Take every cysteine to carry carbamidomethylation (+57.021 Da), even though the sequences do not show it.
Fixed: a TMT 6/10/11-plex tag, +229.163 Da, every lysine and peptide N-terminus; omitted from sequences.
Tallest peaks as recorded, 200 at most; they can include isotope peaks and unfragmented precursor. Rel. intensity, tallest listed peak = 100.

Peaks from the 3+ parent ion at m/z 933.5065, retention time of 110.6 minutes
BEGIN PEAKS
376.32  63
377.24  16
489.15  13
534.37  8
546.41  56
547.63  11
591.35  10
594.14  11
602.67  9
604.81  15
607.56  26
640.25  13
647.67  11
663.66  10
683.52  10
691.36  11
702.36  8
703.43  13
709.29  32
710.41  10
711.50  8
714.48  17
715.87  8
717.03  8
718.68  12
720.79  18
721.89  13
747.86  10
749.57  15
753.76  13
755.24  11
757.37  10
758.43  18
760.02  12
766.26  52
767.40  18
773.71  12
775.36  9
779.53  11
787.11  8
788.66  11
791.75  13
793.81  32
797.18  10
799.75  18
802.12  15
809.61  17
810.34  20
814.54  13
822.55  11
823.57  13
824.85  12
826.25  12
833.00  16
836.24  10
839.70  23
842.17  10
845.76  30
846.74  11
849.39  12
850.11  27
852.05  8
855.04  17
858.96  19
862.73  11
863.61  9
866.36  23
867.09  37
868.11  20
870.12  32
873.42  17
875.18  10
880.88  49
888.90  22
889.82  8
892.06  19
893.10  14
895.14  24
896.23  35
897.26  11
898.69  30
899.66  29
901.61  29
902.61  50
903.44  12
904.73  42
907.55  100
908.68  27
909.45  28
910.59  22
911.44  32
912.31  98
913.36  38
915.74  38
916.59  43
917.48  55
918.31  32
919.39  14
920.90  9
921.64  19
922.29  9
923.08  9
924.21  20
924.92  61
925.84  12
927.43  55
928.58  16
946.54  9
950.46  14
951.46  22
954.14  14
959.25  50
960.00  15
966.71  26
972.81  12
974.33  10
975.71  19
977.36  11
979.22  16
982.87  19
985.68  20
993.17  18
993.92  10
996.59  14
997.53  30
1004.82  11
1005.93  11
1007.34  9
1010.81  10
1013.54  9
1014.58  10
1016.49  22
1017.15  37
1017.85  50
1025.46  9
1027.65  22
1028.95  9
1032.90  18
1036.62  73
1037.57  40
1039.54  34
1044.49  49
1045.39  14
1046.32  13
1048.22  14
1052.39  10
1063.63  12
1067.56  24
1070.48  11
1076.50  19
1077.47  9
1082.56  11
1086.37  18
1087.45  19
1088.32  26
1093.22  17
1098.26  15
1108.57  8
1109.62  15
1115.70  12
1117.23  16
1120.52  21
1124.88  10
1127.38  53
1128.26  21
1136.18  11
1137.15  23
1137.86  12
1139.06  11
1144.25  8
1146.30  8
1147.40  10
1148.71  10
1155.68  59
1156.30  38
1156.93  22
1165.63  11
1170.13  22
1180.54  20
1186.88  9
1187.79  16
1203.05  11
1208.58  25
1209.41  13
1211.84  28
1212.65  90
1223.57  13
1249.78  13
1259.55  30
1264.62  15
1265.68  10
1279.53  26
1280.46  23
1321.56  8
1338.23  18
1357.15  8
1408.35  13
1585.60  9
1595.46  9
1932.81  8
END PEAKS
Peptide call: TVCGTPTYVAPEIIAETGYGLK (99%)
Chemical formula: C121[13C]8H206N26[15N]2O38S; Calculated mass: 2797.4978 Da; Precursor mass error: -0.0 ppm; Bonds covered: 14 of 21; Precursor neutral mass: 2797.498 Da; Order taken from the database: T1-G4, T5-T7, P11-I13
Assignments: 376.32 is y1 | 489.15 is y2 | 546.41 is y3 | 709.29 is y4 | 766.26 is y5 | 996.59 is y7 | 1067.56 is y8 | 1180.54 is y9 | 845.76 is y14++ | 1076.50 is y18++ | 946.54 is b7 | 1109.62 is b8 | 1208.58 is b9 | 1279.53 is b10 | 866.36 is b14++ | 966.71 is b16++ | 1017.15 is b17++ | 1127.38 is b19++ | 1155.68 is b20++ | 1036.62 is b18-H2O++ | 377.24 is y1 isotope | 710.41 is y4 isotope | 767.40 is y5 isotope | 1209.41 is b9 isotope | 1280.46 is b10 isotope

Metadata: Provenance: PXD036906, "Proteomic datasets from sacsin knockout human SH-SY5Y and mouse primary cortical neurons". Taxonomy: Mus musculus. The proteins had been digested by trypsin. Peptide fragmentation: CID. Low-resolution MS/MS; allow 0.5 m/z on fragment masses.